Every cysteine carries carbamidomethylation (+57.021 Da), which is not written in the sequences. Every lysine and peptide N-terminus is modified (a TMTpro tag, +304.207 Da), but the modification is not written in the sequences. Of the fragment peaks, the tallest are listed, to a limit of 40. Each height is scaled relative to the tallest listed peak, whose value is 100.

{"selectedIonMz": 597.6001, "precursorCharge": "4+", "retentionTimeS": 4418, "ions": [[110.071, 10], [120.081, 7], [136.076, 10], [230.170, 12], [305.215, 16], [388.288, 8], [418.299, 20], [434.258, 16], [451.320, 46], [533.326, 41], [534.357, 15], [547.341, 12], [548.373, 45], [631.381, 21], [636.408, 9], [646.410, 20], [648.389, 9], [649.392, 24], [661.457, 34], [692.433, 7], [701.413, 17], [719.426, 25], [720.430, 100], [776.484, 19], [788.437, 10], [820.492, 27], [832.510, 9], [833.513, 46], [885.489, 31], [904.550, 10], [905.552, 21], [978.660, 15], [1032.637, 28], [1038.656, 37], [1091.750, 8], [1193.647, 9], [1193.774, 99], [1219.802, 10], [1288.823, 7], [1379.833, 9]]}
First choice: KLQIQCVVEDDK
Posterior probability: 85%
Other possibilities: LKQIQCVVEDDK (5%)
Two adjacent residues could be the other way round.
Mods: only the fixed ones | Calculated monoisotopic mass: 2386.3712 Da | Share of listed intensity explained: 11% | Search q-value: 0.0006 | Measured neutral mass: 2386.371 Da
Fragment annotation under the best match: y1 451.320 | intact tag 305.215 | b3 978.660 | b5 1219.802 | b6 1379.833 | b4 1091.750

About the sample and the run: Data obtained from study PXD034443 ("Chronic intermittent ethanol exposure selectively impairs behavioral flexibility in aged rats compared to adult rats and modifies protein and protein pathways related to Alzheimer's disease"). Organism(s): Rattus norvegicus. The protease used was trypsin. Instrument | Q Exactive HF.